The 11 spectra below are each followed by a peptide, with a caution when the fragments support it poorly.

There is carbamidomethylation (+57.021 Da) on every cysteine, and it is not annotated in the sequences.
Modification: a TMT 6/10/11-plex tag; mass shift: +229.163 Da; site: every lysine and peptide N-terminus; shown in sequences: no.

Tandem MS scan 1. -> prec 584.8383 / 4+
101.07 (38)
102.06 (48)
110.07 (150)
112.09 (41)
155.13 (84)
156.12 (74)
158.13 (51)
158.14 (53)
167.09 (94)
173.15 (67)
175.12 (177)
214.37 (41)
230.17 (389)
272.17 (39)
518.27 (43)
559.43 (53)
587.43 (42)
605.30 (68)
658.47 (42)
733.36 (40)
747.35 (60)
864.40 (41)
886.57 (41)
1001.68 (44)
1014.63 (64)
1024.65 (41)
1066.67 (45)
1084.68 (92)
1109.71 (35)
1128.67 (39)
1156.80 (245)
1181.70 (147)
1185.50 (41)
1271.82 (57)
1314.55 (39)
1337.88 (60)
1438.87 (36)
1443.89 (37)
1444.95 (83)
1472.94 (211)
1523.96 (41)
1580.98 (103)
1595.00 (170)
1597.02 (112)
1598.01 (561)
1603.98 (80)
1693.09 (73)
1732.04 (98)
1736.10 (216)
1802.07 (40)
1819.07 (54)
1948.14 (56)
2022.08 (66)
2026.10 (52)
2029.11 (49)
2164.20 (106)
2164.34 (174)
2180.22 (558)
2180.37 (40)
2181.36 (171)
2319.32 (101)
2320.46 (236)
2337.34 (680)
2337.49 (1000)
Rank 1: KALSKQEMQSAGSQR
Conf.: 0.90
Bond coverage: 7 of 14
From protein: Heterogeneous nuclear ribonucleoprotein A3 (HNRNPA3, P51991)
Precursor neutral mass: 2335.324 Da
Fragment assignments: 101.07 -> immonium Q; 102.06 -> immonium E; 112.09 -> immonium R-NH3; 175.12 -> y1; 230.17 -> cleaved tag; 518.27 -> y5; 559.43 -> a1; 587.43 -> b1; 605.30 -> y6; 658.47 -> b2; 733.36 -> y7; 864.40 -> y8; 1444.95 -> a7; 1472.94 -> b7; 1603.98 -> b8; 1732.04 -> b9; 1819.07 -> b10

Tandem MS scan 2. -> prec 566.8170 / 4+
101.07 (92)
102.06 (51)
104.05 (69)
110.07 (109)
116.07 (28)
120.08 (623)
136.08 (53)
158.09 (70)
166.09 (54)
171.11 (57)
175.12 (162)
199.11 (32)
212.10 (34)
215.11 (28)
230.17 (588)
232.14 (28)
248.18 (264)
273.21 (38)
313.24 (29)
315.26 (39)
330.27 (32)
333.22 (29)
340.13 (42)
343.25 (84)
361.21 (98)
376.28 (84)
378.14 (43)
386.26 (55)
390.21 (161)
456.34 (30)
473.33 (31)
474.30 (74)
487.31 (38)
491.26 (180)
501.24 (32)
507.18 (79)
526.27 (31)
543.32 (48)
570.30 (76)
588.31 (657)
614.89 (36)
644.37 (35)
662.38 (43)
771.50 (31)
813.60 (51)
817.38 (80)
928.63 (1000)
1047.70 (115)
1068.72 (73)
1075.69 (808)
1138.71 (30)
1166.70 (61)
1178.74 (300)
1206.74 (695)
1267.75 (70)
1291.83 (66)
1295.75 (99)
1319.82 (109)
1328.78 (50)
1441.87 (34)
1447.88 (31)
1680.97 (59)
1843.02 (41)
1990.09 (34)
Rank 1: IIKDFMIQGGDPTGTGR
Conf.: 0.99
Bond coverage: 13 of 16
From protein: Peptidyl-prolyl cis-trans isomerase-like 1 (PPIL1, Q9Y3C6)
Precursor neutral mass: 2263.239 Da
Fragment assignments: 101.07 -> immonium Q; 104.05 -> immonium M; 120.08 -> immonium F; 158.09 -> y1-NH3; 171.11 -> internal PT-CO; 175.12 -> y1; 199.11 -> internal PT; 215.11 -> y2-NH3; 230.17 -> cleaved tag; 232.14 -> y2; 315.26 -> a1; 343.25 -> b1; 390.21 -> y4; 456.34 -> b2; 491.26 -> y5; 570.30 -> y6-H2O; 588.31 -> y6; 813.60 -> b3; 817.38 -> y9; 928.63 -> b4; 1047.70 -> a5; 1075.69 -> b5; 1178.74 -> a6; 1206.74 -> b6; 1291.83 -> a7; 1319.82 -> b7; 1447.88 -> b8

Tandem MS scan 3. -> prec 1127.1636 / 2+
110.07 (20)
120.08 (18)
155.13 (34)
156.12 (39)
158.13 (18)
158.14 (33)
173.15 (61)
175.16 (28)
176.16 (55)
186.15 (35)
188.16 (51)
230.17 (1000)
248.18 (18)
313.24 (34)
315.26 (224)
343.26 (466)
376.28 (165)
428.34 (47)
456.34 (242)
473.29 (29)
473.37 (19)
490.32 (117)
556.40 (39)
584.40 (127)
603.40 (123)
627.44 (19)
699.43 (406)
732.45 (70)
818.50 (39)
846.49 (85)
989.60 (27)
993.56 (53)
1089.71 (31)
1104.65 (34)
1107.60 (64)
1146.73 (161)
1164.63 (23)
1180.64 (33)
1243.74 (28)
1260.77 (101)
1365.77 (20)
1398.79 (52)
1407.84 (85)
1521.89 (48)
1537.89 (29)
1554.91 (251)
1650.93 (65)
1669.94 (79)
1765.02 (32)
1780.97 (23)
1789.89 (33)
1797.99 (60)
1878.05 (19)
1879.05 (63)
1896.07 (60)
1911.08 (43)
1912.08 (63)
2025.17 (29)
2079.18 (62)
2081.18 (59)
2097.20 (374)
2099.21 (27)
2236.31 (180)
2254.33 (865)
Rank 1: LLQDFFNGKELNK
Conf.: 0.99
Bond coverage: 12 of 12
Precursor neutral mass: 2252.313 Da
Fragment assignments: 120.08 -> immonium F; 230.17 -> cleaved tag; 315.26 -> a1; 343.26 -> b1; 376.28 -> y1; 428.34 -> a2; 456.34 -> b2; 473.29 -> y2-NH3; 490.32 -> y2; 556.40 -> a3; 584.40 -> b3; 603.40 -> y3; 699.43 -> b4; 732.45 -> y4; 818.50 -> a5; 846.49 -> b5; 993.56 -> b6; 1089.71 -> y5; 1107.60 -> b7; 1146.73 -> y6; 1164.63 -> b8; 1243.74 -> y7-NH3; 1260.77 -> y7; 1407.84 -> y8; 1521.89 -> b9; 1537.89 -> y9-NH3; 1554.91 -> y9; 1650.93 -> b10; 1669.94 -> y10; 1780.97 -> y11-NH3; 1797.99 -> y11; 1878.05 -> b12; 1911.08 -> y12; 1912.08 -> y12+i

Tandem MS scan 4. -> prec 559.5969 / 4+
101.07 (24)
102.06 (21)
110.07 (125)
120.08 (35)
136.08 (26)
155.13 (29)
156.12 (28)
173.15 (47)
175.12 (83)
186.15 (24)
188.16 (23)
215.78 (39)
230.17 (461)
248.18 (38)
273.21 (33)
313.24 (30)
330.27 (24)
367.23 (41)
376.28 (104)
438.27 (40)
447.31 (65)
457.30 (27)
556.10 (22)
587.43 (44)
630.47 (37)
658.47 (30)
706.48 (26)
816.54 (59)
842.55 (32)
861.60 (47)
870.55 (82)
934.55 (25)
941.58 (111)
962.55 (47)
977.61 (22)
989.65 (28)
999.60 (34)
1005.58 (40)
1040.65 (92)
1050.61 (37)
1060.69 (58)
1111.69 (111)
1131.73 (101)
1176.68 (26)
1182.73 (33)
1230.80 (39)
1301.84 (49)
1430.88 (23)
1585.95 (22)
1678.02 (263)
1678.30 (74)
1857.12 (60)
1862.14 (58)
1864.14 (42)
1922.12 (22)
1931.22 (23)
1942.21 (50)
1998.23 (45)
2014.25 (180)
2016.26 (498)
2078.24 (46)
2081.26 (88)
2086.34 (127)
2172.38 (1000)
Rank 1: KAM[Oxidation]EAVAAQGKAK
Conf.: 0.90
Bond coverage: 11 of 12
Precursor neutral mass: 2234.358 Da
Fragment assignments: 101.07 -> immonium Q; 102.06 -> immonium E; 230.17 -> cleaved tag; 376.28 -> y1; 447.31 -> y2; 587.43 -> b1; 630.47 -> a2; 658.47 -> b2; 861.60 -> y4; 870.55 -> b4-CH4SO; 934.55 -> b4; 941.58 -> b5-CH4SO; 989.65 -> y5; 1005.58 -> b5; 1040.65 -> b6-CH4SO; 1060.69 -> y6; 1111.69 -> b7-CH4SO; 1131.73 -> y7; 1182.73 -> b8-CH4SO; 1230.80 -> y8; 1301.84 -> y9; 1430.88 -> y10

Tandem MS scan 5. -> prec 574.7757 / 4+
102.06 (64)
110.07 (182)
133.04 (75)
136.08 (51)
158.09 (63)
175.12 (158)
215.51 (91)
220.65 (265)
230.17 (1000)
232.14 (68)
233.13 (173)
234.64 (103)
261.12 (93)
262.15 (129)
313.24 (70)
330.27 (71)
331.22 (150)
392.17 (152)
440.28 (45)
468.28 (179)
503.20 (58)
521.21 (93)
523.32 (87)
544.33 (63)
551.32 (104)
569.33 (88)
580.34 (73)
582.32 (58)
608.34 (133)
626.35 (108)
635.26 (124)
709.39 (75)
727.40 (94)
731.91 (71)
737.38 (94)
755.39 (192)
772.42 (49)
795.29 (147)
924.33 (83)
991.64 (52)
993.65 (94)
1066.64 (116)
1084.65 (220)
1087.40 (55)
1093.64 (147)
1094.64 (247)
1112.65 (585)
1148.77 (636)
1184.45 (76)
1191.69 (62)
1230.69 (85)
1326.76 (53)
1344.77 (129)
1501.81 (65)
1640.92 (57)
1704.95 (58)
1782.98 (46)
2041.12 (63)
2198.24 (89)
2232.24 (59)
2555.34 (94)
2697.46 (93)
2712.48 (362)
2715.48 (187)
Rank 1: THTGEKPYECNECGR
Conf.: 0.99
Bond coverage: 14 of 14
Precursor neutral mass: 2295.074 Da
Fragment assignments: 102.06 -> immonium E; 110.07 -> immonium H; 133.04 -> immonium C(cam); 136.08 -> immonium Y; 158.09 -> y1-NH3; 175.12 -> y1; 230.17 -> cleaved tag; 232.14 -> y2; 234.64 -> b2^2; 331.22 -> b1; 392.17 -> y3; 440.28 -> a2; 468.28 -> b2; 503.20 -> y4-H2O; 521.21 -> y4; 544.33 -> internal GEK; 551.32 -> b3-H2O; 569.33 -> b3; 608.34 -> b4-H2O; 626.35 -> b4; 635.26 -> y5; 727.40 -> a5; 737.38 -> b5-H2O; 755.39 -> b5; 795.29 -> y6; 924.33 -> y7; 1084.65 -> a6; 1087.40 -> y8; 1094.64 -> b6-H2O; 1112.65 -> b6; 1184.45 -> y9; 1191.69 -> b7-H2O; 1501.81 -> b9

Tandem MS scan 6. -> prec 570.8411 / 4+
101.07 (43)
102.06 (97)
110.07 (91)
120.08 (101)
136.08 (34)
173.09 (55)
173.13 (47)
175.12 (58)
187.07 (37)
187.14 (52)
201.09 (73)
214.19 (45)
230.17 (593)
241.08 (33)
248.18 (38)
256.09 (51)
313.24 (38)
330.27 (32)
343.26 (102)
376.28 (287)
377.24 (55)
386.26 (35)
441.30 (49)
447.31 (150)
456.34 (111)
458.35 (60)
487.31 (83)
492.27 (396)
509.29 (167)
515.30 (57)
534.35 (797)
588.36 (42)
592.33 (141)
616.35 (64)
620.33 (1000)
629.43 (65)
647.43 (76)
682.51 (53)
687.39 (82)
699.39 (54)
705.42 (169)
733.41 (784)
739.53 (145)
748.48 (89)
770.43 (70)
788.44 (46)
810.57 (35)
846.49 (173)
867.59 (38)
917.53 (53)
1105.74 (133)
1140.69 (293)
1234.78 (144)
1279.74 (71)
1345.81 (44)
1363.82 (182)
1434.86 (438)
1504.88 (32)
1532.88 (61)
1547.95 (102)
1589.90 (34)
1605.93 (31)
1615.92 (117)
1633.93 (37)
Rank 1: FDQLLAEEKTISAK
Conf.: 0.99
Bond coverage: 13 of 13
From protein: Myosin-9 (MYH9, P35579)
Precursor neutral mass: 2279.335 Da
Fragment assignments: 101.07 -> immonium Q; 102.06 -> immonium E; 120.08 -> immonium F; 173.09 -> internal AE-CO; 201.09 -> internal AE; 230.17 -> cleaved tag; 376.28 -> y1; 377.24 -> b1; 447.31 -> y2; 487.31 -> internal EK; 492.27 -> b2; 534.35 -> y3; 588.36 -> internal EKT; 592.33 -> a3; 616.35 -> internal EEK; 620.33 -> b3; 647.43 -> y4; 687.39 -> internal AEEK; 705.42 -> a4; 733.41 -> b4; 748.48 -> y5; 846.49 -> b5; 917.53 -> b6; 1105.74 -> y6; 1234.78 -> y7; 1345.81 -> y8-H2O; 1363.82 -> y8; 1434.86 -> y9; 1504.88 -> a9; 1532.88 -> b9; 1547.95 -> y10; 1605.93 -> a10; 1615.92 -> b10-H2O; 1633.93 -> b10

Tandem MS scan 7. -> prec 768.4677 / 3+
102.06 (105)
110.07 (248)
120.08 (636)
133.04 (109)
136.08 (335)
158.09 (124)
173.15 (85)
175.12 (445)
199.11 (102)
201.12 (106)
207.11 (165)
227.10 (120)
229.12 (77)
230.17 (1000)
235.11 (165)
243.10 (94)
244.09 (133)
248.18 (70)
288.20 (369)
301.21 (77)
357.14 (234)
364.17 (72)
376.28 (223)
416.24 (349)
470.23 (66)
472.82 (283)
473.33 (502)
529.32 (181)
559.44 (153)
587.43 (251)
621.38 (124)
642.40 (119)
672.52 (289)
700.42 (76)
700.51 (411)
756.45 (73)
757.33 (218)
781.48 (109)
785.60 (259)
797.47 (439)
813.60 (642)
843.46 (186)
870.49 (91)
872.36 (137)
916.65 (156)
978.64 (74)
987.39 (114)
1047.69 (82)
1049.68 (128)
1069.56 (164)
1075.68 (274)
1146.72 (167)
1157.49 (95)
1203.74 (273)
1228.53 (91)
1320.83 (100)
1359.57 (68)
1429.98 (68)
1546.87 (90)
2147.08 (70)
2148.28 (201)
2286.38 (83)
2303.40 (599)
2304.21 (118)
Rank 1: ADLINNLGTIAKSGTK
Conf.: 0.90
Bond coverage: 11 of 15
Precursor neutral mass: 2302.381 Da
Fragment assignments: 230.17 -> cleaved tag; 301.21 -> b1; 376.28 -> y1; 416.24 -> b2; 529.32 -> b3; 621.38 -> y4; 642.40 -> b4; 756.45 -> b5; 870.49 -> b6; 978.64 -> y5; 1049.68 -> y6; 1320.83 -> y9; 2303.40 -> parent

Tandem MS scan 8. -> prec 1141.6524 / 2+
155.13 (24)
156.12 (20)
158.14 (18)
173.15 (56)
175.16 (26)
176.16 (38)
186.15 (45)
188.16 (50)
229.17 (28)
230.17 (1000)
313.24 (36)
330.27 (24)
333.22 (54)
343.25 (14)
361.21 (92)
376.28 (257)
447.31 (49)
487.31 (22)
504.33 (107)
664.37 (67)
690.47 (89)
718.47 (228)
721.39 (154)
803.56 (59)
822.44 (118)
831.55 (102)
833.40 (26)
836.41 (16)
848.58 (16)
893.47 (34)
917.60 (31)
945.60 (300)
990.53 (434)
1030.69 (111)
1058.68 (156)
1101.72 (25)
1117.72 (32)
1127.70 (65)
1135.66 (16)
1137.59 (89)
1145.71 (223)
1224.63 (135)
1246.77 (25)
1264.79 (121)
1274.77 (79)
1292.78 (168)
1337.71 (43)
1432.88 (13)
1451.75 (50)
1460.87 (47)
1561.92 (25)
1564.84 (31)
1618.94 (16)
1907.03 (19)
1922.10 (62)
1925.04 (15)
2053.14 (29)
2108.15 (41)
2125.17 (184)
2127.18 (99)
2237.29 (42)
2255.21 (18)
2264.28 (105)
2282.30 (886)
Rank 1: MKLNISFPATGCQK
Conf.: 0.99
Bond coverage: 13 of 13
From protein: Small ribosomal subunit protein eS6 (RPS6, P62753)
Precursor neutral mass: 2281.290 Da
Fragment assignments: 230.17 -> cleaved tag; 333.22 -> a1; 361.21 -> b1; 376.28 -> y1; 487.31 -> y2-NH3; 504.33 -> y2; 664.37 -> y3; 690.47 -> a2; 718.47 -> b2; 721.39 -> y4; 803.56 -> a3; 822.44 -> y5; 831.55 -> b3; 893.47 -> y6; 917.60 -> a4; 945.60 -> b4; 990.53 -> y7; 1030.69 -> a5; 1058.68 -> b5; 1117.72 -> a6; 1127.70 -> b6-H2O; 1137.59 -> y8; 1145.71 -> b6; 1224.63 -> y9; 1264.79 -> a7; 1274.77 -> b7-H2O; 1292.78 -> b7; 1337.71 -> y10; 1432.88 -> a9; 1451.75 -> y11; 1460.87 -> b9; 1561.92 -> b10; 1564.84 -> y12; 1618.94 -> b11; 1907.03 -> b13; 1922.10 -> y13; 2282.30 -> parent

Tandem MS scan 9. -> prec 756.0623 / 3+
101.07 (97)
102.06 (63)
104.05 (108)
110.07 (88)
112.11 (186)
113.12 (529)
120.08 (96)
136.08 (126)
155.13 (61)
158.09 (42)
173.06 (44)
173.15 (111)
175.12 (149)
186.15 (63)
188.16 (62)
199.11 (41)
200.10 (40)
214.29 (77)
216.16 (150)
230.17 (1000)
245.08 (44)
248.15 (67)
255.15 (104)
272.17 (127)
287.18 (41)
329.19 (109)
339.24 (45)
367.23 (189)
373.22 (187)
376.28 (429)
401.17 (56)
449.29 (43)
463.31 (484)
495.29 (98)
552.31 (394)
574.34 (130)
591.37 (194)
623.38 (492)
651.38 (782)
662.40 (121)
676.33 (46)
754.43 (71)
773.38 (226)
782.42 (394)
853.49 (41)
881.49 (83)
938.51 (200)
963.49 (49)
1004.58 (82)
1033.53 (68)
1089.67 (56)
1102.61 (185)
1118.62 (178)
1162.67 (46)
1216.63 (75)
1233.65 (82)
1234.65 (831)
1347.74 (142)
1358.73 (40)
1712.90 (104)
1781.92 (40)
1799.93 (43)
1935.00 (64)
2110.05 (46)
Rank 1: KNSSQDDLFPTSDTPR
Conf.: 0.90
Bond coverage: 7 of 15
From protein: RNA polymerase II-associated protein 3 (RPAP3, Q9H6T3)
Precursor neutral mass: 2265.165 Da
Fragment assignments: 101.07 -> immonium Q; 120.08 -> immonium F; 158.09 -> y1-NH3; 175.12 -> y1; 230.17 -> cleaved tag; 255.15 -> y2-NH3; 272.17 -> y2; 373.22 -> y3; 676.33 -> y6; 773.38 -> y7; 1033.53 -> y9; 1118.62 -> b6; 1216.63 -> b7-NH3; 1233.65 -> b7

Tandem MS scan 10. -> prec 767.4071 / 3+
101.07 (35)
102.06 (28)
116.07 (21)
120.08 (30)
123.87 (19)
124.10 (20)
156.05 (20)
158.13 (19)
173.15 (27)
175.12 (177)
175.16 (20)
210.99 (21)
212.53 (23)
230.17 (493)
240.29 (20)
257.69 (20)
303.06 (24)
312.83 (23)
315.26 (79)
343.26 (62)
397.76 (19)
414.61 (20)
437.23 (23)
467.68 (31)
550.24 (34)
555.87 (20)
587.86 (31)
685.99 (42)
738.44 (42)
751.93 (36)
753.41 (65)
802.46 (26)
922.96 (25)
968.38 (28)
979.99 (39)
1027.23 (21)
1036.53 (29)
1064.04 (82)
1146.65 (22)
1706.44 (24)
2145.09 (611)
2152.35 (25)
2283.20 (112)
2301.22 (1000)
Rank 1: INSSSVKQEATFCSQR
Conf.: 0.90
Bond coverage: 6 of 15
From protein: Anillin (ANLN, Q9NQW6)
Precursor neutral mass: 2299.199 Da
Fragment assignments: 101.07 -> immonium Q; 102.06 -> immonium E; 120.08 -> immonium F; 175.12 -> y1; 230.17 -> cleaved tag; 315.26 -> a1; 343.26 -> b1; 550.24 -> y4; 587.86 -> b7^2; 751.93 -> b10^2; 802.46 -> b11^2

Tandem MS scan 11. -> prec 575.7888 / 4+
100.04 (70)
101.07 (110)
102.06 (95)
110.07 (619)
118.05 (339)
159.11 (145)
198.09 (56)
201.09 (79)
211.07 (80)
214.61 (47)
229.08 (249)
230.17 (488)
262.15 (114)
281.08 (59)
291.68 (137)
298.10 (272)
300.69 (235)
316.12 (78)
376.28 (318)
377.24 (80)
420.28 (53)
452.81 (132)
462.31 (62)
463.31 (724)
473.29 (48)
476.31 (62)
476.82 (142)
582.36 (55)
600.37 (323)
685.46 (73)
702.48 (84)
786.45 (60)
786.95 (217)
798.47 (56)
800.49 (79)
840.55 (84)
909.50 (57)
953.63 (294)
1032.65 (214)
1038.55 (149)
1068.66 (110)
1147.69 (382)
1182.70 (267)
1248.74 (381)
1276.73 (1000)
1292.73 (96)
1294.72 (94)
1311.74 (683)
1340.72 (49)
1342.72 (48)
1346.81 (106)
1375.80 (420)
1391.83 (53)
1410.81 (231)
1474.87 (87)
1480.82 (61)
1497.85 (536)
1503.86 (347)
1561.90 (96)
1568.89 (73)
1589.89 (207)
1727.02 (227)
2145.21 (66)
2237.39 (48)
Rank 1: IHVSDQELQSANASVDDSR
Conf.: 0.60
Competing matches: something else (prob. 0.40)
Precursor neutral mass: 2299.126 Da
Fragment assignments: 101.07 -> immonium Q; 102.06 -> immonium E; 110.07 -> immonium H; 230.17 -> cleaved tag; 262.15 -> y2; 462.31 -> b2-H2O; 909.50 -> b6; 1038.55 -> b7

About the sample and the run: Origin (species): Homo sapiens. The protease used was trypsin. The spectra were recorded on Q Exactive HF-X. Note that fragments of known charge are reported as if singly charged.